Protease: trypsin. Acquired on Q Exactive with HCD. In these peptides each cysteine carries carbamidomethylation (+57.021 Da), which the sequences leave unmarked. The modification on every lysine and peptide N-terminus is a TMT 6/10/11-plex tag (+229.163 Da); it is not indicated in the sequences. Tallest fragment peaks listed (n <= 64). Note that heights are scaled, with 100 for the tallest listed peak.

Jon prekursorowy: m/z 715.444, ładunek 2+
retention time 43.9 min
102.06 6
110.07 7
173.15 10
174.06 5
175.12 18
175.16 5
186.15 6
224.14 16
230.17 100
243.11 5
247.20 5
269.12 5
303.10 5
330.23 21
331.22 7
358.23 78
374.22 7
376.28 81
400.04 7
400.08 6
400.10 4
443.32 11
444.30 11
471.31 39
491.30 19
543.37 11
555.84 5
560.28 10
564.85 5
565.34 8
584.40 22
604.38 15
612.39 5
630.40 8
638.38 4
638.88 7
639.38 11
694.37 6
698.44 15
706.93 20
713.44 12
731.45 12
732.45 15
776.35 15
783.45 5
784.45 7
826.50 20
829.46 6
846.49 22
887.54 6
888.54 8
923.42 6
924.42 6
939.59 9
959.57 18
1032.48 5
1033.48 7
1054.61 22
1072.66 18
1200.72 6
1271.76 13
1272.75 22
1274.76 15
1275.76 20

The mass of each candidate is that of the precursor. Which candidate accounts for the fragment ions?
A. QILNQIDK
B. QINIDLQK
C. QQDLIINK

Option A. Counting the matched b and y ions gives 14 for A, 8 for B and 4 for C.

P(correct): 99%
Ion assignments: [(230.17, "tag ion"), (243.11, "int. NQ"), (330.23, "a1"), (358.23, "b1"), (376.28, "y1"), (443.32, "a2"), (471.31, "b2"), (491.30, "y2"), (584.40, "b3"), (604.38, "y3"), (698.44, "b4"), (706.93, "p-NH3^2"), (732.45, "y4"), (826.50, "b5"), (829.46, "y5-NH3"), (846.49, "y5"), (939.59, "b6"), (959.57, "y6"), (1054.61, "b7"), (1072.66, "y7")]